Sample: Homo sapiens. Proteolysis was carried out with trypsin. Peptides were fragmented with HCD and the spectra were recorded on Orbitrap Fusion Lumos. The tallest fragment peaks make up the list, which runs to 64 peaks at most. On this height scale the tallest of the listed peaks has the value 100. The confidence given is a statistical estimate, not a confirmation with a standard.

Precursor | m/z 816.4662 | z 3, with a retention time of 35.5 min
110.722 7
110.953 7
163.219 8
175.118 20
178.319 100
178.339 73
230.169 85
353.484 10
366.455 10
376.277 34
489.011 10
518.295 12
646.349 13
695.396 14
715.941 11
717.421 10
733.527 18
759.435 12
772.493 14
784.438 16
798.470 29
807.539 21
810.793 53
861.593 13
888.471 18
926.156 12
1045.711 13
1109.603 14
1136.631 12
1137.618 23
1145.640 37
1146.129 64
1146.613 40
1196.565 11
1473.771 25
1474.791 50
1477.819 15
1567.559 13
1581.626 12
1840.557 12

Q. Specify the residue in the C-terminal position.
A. K, that is, lysine.

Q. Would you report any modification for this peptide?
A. Yes, the peptide is modified: carbamidomethylation on C1, a TMT 6/10/11-plex tag on K2, a TMT 6/10/11-plex tag on K13 and a TMT 6/10/11-plex tag on K14.

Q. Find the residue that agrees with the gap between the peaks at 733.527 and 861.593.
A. The difference is 128.066, which corresponds to glutamine (Q), residue mass 128.059.

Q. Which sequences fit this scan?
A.
1) C[Carbamidomethyl]K[TMT6plex]QLEEEQQALQK[TMT6plex]K[TMT6plex] (99%)

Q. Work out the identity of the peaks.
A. 230.169: whole tag | 376.277: y1 | 518.295: b2 | 646.349: b3 | 715.941: y8^2+ | 733.527: y2 | 759.435: b4 | 810.793: parent-17^3+ | 861.593: y3 | 888.471: b5 | 1045.711: y5

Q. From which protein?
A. Tropomyosin beta chain (TPM2, P07951), residues 36 to 49.

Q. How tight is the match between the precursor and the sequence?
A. Using the theoretical m/z of 816.4680, one obtains an error of -2.2 ppm.

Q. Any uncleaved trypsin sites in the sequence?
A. The sequence shows 2: after K2 and K13.

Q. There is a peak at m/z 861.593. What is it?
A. The identity of the m/z 861.593 peak is y3: the last 3 residues (QKK), charge 1+.